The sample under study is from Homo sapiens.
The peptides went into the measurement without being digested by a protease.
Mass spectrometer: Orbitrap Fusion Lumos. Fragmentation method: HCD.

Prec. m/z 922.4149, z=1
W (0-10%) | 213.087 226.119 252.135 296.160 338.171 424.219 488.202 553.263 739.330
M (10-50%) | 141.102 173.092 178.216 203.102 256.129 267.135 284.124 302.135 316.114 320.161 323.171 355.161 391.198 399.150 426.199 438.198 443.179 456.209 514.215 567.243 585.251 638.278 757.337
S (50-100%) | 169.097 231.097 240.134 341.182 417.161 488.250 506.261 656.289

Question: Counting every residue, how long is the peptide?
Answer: Residues: 9.

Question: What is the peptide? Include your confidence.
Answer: TEADPAATF
Est. probability: 99%
Runners-up: none

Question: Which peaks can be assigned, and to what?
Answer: 141.10 int. PA-CO, 169.10 int. PA, 173.09 int. AT, 203.10 a2+, 213.09 int. DP, 231.10 b2+, 240.13 int. PAA, 267.14 y2+, 284.12 int. ADP, 302.14 b3+, 316.11 int. EAD, 320.16 y3-H2O+, 338.17 y3+, 341.18 int. PAAT, 355.16 int. ADPA, 391.20 y4-H2O+, 399.15 b4-H2O+, 417.16 b4+, 488.25 y5-H2O+, 506.26 y5+, 514.22 b5+, 567.24 b6-H2O+, 585.25 b6+, 638.28 b7-H2O+, 656.29 b7+, 739.33 b8-H2O+, 757.34 b8+

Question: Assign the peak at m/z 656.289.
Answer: That's b7+ at m/z 656.289, in other words the first 7 residues (TEADPAA), charge 1+.

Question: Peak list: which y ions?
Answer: y2, y3 and y5.

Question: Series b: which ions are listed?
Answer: b2, b3, b4, b5, b6, b7 and b8.